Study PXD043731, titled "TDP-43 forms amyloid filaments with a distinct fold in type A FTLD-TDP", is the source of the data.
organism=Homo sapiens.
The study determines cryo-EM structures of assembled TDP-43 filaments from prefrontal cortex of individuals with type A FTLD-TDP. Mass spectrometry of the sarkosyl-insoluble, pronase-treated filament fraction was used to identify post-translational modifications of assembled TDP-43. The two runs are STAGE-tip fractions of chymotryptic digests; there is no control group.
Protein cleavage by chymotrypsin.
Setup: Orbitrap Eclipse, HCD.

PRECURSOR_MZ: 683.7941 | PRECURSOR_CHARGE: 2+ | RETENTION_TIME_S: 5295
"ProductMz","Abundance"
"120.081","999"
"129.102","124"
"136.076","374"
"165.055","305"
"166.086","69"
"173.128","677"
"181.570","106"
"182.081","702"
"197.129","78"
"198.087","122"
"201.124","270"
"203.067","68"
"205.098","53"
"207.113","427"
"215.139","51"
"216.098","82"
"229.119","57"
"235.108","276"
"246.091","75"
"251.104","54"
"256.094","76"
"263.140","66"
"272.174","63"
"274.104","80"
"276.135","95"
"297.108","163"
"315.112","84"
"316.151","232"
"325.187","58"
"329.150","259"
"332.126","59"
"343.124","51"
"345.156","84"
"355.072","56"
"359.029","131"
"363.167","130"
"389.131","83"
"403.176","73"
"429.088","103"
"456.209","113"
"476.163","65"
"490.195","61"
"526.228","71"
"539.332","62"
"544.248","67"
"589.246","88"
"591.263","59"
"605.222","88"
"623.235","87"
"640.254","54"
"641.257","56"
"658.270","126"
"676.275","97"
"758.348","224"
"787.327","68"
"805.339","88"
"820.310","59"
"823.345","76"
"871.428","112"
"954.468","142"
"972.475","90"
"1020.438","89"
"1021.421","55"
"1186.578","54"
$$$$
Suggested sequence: SLDSADSFQSFY - confident, 99%
Elemental formula: C61H83N13O23 | Precursor mass error: +0.9 ppm | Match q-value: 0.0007 | Protein match: Syntaxin-binding protein 1 (STXBP1, P61764) | Location: 146-157 | Protein's organism: Homo sapiens
What each peak is: {"imm. F": 120.081, "imm. Y": 136.076, "a2": 173.128, "y1": 182.081, "internal QS-H2O": 198.087, "b2": 201.124, "internal DS": 203.067, "internal SF-CO": 207.113, "internal QS": 216.098, "internal LD": 229.119, "internal SF": 235.108, "internal DSA-H2O": 256.094, "internal DSA": 274.104, "internal FQ": 276.135, "b3": 316.151, "y2": 329.150, "internal SFQ-H2O": 345.156, "internal SFQ": 363.167, "internal DSAD": 389.131, "b5-H2O": 456.209, "y4-H2O": 526.228, "b6": 589.246, "b7-H2O": 658.270, "b7": 676.275, "b8-H2O": 805.339, "b8": 823.345}
Probably co-isolated: KNWDDVLTVDY/2 at m/z 684.33, with y2 297.108, b4 544.248, b6 758.348, b7 871.428, b8 972.475, b10 1186.578